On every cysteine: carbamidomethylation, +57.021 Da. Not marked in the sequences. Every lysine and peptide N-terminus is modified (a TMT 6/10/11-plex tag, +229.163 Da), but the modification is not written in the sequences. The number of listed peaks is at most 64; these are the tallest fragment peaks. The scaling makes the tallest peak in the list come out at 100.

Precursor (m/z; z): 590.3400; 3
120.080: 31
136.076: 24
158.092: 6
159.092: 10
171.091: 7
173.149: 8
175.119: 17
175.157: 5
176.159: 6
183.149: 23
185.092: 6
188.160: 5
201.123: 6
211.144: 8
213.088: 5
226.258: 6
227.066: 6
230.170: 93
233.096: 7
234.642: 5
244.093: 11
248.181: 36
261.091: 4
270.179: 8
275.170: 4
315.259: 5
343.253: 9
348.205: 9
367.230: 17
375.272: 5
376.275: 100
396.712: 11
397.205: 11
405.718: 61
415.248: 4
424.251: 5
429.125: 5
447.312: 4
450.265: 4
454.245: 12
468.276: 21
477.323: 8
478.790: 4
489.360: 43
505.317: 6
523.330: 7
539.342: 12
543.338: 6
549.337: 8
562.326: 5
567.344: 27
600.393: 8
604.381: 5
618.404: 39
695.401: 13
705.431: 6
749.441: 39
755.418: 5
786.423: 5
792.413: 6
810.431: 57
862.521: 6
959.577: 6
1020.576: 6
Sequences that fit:
1) HTVQDPLMELK (high)
Intensity explained: 70%
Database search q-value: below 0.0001
Protein match: Dystonin (DST, Q03001)
Organism: Homo sapiens
Precursor neutral mass: 1767.998 Da
Stretches of unproven order: none
What each peak is:
120.080: 31 <n/a>
136.076: 24 <n/a>
158.092: 6 <n/a>
159.092: 10 <n/a>
171.091: 7 <n/a>
173.149: 8 <n/a>
175.119: 17 <n/a>
175.157: 5 <n/a>
176.159: 6 <n/a>
183.149: 23 <internal-PL-CO>
185.092: 6 <internal-DP-CO>
188.160: 5 <n/a>
201.123: 6 <internal-TV>
211.144: 8 <internal-PL>
213.088: 5 <internal-DP>
226.258: 6 <n/a>
227.066: 6 <n/a>
230.170: 93 <whole tag>
233.096: 7 <internal-ME-CO>
234.642: 5 <b_2++>
244.093: 11 <internal-QD>
248.181: 36 <n/a>
261.091: 4 <internal-ME>
270.179: 8 <n/a>
275.170: 4 <b_3-H2O++>
315.259: 5 <n/a>
343.253: 9 <n/a>
348.205: 9 <b_4++>
367.230: 17 <b_1>
375.272: 5 <n/a>
376.275: 100 <y_1>
396.712: 11 <b_5-H2O++>
397.205: 11 <b_5-NH3++>
405.718: 61 <b_5++>
415.248: 4 <n/a>
424.251: 5 <n/a>
429.125: 5 <n/a>
447.312: 4 <n/a>
450.265: 4 <b_2-H2O>
454.245: 12 <b_6++>
468.276: 21 <b_2>
477.323: 8 <n/a>
478.790: 4 <n/a>
489.360: 43 <y_2>
505.317: 6 <n/a>
523.330: 7 <n/a>
539.342: 12 <n/a>
543.338: 6 <n/a>
549.337: 8 <b_3-H2O>
562.326: 5 <n/a>
567.344: 27 <b_3>
600.393: 8 <y_3-H2O>
604.381: 5 <n/a>
618.404: 39 <y_3>
695.401: 13 <b_4>
705.431: 6 <n/a>
749.441: 39 <y_4>
755.418: 5 <n/a>
786.423: 5 <n/a>
792.413: 6 <b_5-H2O>
810.431: 57 <b_5>
862.521: 6 <y_5>
959.577: 6 <y_6>
1020.576: 6 <n/a>

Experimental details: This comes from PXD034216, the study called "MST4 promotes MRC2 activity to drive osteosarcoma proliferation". The sample was obtained from Homo sapiens. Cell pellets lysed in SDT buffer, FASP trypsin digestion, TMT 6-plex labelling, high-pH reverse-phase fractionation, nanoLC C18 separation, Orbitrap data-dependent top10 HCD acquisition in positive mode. Sample details: strain: SaOS-2; material: osteosarcoma cells; tmt mix: MST4 overexpression and empty vector control, three replicates each. Proteins were digested with trypsin. Precursors were fragmented using HCD; instrument: Orbitrap Fusion.